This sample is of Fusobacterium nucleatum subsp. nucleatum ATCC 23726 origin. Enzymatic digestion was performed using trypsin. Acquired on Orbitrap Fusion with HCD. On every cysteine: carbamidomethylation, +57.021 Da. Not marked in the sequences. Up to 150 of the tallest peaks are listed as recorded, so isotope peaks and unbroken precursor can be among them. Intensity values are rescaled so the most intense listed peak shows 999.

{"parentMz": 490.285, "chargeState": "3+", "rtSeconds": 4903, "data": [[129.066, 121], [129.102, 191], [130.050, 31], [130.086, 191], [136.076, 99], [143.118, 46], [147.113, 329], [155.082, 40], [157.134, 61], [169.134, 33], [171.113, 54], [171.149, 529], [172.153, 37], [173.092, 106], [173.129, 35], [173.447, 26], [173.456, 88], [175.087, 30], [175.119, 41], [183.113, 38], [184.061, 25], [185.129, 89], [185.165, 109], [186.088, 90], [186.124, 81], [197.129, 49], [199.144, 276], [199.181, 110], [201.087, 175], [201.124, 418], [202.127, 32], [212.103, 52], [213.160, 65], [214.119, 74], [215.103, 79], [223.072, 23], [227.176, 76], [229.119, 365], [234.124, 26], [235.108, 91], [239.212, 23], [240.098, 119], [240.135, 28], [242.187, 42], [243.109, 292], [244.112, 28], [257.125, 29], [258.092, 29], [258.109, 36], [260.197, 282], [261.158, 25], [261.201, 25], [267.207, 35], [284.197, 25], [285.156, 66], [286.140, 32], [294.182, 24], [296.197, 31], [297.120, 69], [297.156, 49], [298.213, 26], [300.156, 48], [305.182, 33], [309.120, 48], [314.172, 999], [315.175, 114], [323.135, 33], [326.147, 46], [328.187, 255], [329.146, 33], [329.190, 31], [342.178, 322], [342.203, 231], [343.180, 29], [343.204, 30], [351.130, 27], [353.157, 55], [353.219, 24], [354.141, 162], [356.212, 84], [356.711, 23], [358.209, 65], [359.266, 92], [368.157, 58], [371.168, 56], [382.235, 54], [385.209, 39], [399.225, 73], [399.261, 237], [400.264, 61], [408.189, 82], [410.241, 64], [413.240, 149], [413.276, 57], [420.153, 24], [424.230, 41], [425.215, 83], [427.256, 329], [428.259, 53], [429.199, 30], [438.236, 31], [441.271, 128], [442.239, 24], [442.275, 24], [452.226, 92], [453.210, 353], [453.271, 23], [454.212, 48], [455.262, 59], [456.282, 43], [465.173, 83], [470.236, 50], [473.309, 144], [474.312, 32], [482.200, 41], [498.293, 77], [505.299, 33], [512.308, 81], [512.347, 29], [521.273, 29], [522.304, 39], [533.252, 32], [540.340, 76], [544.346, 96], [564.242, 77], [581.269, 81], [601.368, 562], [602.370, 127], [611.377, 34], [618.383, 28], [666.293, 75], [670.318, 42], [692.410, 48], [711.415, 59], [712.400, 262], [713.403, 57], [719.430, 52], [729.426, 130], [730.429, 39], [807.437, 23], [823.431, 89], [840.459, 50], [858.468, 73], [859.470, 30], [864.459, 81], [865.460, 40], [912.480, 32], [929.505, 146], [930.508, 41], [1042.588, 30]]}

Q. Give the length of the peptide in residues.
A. 14 residues in total.

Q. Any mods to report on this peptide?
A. No reportable modification.

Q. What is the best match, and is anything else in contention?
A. VVDLIAEQGANVIK [99%]

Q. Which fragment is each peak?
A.
| m/z | ion |
|---|---|
| 129.10 | y1-H2O |
| 130.09 | y1-NH3 |
| 147.11 | y1 |
| 171.15 | a2 |
| 172.15 | a2 iso1 |
| 199.14 | b2 |
| 242.19 | y2-H2O |
| 243.11 | int GAN |
| 244.11 | int GAN iso1 |
| 257.13 | int QGA |
| 260.20 | y2 |
| 261.20 | y2 iso1 |
| 285.16 | int ANV |
| 298.21 | int LIA |
| 314.17 | b3 |
| 315.18 | b3 iso1 |
| 328.19 | int VDL |
| 329.15 | int AEQ |
| 329.19 | int VDL iso1 |
| 342.18 | int GANV |
| 342.20 | int DLI |
| 343.18 | int GANV iso1 |
| 343.20 | int DLI iso1 |
| 359.27 | y3 |
| 371.17 | int QGAN |
| 399.26 | a4 |
| 400.26 | a4 iso1 |
| 413.24 | int DLIA |
| 427.26 | b4 |
| 428.26 | b4 iso1 |
| 441.27 | int VDLI |
| 442.28 | int VDLI iso1 |
| 456.28 | y4-NH3 |
| 473.31 | y4 |
| 474.31 | y4 iso1 |
| 512.35 | a5 |
| 540.34 | b5 |
| 544.35 | y5 |
| 601.37 | y6 |
| 602.37 | y6 iso1 |
| 611.38 | b6 |
| 712.40 | y7-NH3 |
| 713.40 | y7-NH3 iso1 |
| 729.43 | y7 |
| 730.43 | y7 iso1 |
| 840.46 | y8-H2O |
| 858.47 | y8 |
| 859.47 | y8 iso1 |
| 912.48 | y9-NH3 |
| 929.51 | y9 |
| 930.51 | y9 iso1 |
| 1042.59 | y10 |

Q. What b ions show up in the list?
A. b2, b3, b4, b5 and b6.

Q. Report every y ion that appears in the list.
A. y1, y2, y3, y4, y5, y6, y7, y8, y9 and y10.

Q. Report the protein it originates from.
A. threonine ammonia-lyase (ilvA, D5RDB3), residues 340 to 353.